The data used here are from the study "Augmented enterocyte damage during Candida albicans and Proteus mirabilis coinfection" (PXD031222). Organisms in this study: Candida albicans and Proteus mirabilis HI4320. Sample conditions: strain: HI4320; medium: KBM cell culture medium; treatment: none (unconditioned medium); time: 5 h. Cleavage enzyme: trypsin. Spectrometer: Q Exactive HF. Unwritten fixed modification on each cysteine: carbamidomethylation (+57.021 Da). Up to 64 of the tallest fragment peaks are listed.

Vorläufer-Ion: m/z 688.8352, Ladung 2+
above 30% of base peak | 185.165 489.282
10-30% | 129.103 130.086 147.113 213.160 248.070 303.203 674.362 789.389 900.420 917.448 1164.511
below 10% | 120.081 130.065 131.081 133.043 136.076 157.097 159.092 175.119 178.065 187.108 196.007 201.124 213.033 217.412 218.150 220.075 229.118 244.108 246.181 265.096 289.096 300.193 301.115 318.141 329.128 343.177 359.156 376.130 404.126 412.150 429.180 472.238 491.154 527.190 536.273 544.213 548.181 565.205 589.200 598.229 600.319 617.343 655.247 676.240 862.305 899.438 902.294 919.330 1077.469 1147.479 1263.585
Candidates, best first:
  LVSCQDGQWGVK	secure
Modified residues: only the fixed ones
Elemental formula: C59H93N17O19S
Explained intensity: 79%
Cleavages seen: 11 of 11
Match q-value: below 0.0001
Protein match: JmjC domain-containing protein (PMI0883, B4EVF7)
Species: Proteus mirabilis
Measured neutral mass: 1375.656 Da
Order not shown by the fragments: none
Ion assignments:
- y1-H2O, 129.103
- y1-NH3, 130.086
- C(cam) immonium, 133.043
- y1, 147.113
- int(GV), 157.097
- W immonium, 159.092
- a2, 185.165
- int(VS), 187.108
- b2, 213.160
- int(SC-CO), 220.075
- int(WG), 244.108
- y2, 246.181
- int(SC), 248.070
- int(CQ), 289.096
- b3, 300.193
- int(QDG), 301.115
- y3, 303.203
- int(WGV), 343.177
- int(SCQ), 376.130
- int(CQD), 404.126
- y4, 489.282
- int(SCQD), 491.154
- y5-NH3, 600.319
- y5, 617.343
- y6, 674.362
- y7, 789.389
- y8-H2O, 899.438
- y8-NH3, 900.420
- y8, 917.448
- y9, 1077.469
- y10-NH3, 1147.479
- y10, 1164.511
- y11, 1263.585